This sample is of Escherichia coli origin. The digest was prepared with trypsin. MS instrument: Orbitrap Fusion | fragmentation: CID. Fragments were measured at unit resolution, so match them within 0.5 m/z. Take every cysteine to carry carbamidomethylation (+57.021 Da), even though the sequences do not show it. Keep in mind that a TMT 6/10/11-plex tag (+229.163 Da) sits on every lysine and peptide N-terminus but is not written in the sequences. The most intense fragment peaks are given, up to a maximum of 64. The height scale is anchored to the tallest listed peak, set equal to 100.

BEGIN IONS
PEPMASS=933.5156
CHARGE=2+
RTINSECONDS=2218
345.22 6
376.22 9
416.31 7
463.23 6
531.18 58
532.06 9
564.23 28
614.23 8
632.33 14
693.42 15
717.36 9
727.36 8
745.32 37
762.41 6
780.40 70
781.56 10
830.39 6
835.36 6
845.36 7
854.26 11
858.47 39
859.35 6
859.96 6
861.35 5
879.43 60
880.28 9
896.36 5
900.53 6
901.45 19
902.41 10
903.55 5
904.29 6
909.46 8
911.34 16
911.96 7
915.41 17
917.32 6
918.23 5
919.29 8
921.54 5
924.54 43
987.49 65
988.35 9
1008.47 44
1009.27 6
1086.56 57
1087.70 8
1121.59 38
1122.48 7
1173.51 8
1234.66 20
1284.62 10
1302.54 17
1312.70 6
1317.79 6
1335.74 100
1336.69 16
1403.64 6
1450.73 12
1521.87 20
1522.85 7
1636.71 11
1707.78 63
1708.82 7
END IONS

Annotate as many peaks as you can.
- y10, 1335.74
- y5, 780.40
- b7, 987.49
- y6, 879.43
- b3, 531.18
- b8, 1086.56
- y7, 1008.47
- precursor-18^2, 924.54
- b6, 858.47
- y8, 1121.59
- b5, 745.32
- y3, 564.23
- y9, 1234.66
- y12, 1521.87
- b10, 1302.54
- y10 iso1, 1336.69
- y4, 693.42
- b4, 632.33
- y11, 1450.73
- y5 iso1, 781.56
- b10-18, 1284.62
- b7 iso1, 988.35
- y6 iso1, 880.28
- y1, 376.22
- a5, 717.36
- b3 iso1, 532.06
- b5-18, 727.36
- b9, 1173.51
- b4-18, 614.23
- b8 iso1, 1087.70
- y8 iso1, 1122.48
- y12 iso1, 1522.85
- b2, 416.31
- b1, 345.22
- b11, 1403.64
- y2, 463.23
- y7 iso1, 1009.27
- y5-18, 762.41
- y10-18, 1317.79
- b6 iso1, 859.35
- a6, 830.39
- y6-18, 861.35

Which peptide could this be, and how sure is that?
DADTLLEVSETSK
Chance of being right: 99%

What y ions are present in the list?
y1, y2, y3, y4, y5, y6, y7, y8, y9, y10, y11 and y12.

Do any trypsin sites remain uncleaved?
Missed cleavages: none.

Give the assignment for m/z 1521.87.
The ion at m/z 1521.87 is y12, corresponding to the last 12 residues (ADTLLEVSETSK), charge 1+.

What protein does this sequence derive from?
Pantothenate synthetase (panC, Q8X930), residues 247 to 259.